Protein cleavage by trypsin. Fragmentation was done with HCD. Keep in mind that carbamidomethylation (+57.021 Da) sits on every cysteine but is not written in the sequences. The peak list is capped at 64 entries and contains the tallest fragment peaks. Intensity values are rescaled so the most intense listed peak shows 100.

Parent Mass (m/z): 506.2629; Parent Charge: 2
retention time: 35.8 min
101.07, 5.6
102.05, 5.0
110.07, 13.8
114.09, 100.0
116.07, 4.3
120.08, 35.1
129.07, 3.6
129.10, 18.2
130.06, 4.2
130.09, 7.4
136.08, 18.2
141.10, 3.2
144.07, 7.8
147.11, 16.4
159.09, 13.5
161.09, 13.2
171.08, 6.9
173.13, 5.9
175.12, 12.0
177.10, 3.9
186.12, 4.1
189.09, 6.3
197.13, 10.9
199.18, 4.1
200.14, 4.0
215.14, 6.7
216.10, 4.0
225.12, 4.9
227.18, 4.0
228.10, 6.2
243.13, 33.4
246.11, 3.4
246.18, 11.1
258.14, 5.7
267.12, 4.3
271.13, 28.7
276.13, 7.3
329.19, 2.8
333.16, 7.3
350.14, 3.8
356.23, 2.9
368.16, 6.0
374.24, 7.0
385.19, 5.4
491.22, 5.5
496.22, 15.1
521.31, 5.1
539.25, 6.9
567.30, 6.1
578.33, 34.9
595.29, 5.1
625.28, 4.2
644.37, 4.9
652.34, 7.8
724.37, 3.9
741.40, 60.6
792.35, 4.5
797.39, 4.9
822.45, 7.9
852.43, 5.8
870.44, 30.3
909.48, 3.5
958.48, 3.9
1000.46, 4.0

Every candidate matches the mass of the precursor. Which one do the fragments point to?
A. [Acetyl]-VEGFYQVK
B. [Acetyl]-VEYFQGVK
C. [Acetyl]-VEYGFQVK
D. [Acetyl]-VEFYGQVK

Select C ([Acetyl]-VEYGFQVK). Matched b and y ions by option: 6 for A, 6 for B, 9 for C and 6 for D.

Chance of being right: 99%
Peaks accounted for: y1 147.11, y2 246.18, y3 374.24, y4 521.31, y5 578.33, y6 741.40, y7 870.44, b2 271.13, b4 491.22, y1-18 129.10, y1-17 130.09, y3-18 356.23, y6-17 724.37, y7-18 852.43, a1 114.09, a2 243.13, int(FQ) 276.13, int(GFQ) 333.16, int(EYG) 350.14, int(YGF) 368.16, int(YGFQ) 496.22, Q immonium 101.07, E immonium 102.05, F immonium 120.08, Y immonium 136.08